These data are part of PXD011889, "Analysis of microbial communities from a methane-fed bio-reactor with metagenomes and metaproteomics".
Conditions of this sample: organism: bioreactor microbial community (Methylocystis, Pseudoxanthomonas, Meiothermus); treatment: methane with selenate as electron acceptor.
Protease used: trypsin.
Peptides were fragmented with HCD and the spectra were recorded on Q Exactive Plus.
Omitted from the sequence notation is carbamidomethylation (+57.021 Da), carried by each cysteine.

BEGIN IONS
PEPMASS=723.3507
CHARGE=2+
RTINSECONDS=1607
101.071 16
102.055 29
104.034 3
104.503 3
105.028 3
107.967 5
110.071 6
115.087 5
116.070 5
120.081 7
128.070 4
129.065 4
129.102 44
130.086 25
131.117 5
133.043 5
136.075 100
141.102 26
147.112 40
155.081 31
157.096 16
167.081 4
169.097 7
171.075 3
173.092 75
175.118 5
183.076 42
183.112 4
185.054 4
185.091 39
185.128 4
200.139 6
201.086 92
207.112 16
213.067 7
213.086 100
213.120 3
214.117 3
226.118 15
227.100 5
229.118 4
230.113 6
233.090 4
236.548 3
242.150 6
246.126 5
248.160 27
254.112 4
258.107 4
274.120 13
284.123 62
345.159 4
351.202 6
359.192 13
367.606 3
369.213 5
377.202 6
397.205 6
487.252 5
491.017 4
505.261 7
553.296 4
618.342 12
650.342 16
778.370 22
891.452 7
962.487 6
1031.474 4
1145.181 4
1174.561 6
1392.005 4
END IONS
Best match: EAAPDALCLQETK
Confidence: very high
Modified residues: only the fixed ones | Elemental formula: C60H100N16O23S | Calculated mass: 1444.6868 Da | Mass error: +0.0 ppm | Bond coverage: 10 of 12 | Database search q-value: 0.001 | Observed mass: 1444.687 Da | Residues whose order the peaks leave open: E1-A2, P4-D5
Peak labels: y1 +K = 147.112, y2 +T = 248.160, y3 +E = 377.202, y4 +Q = 505.261, y5 +L = 618.342, y6 +C = 778.370, y7 +L = 891.452, y8 +A = 962.487, y10 +PD = 1174.561, b2 +EA = 201.086, y1-H2O = 129.102, y1-NH3 = 130.086, y3-H2O = 359.192, y4-H2O = 487.252, b2-H2O = 183.076, b3-H2O = 254.112, a1 = 102.055, a2 = 173.092, internal-APD = 284.123, internal-ALC = 345.159, internal-PDAL = 397.205, imm(Q) = 101.071, imm(C(cam)) = 133.043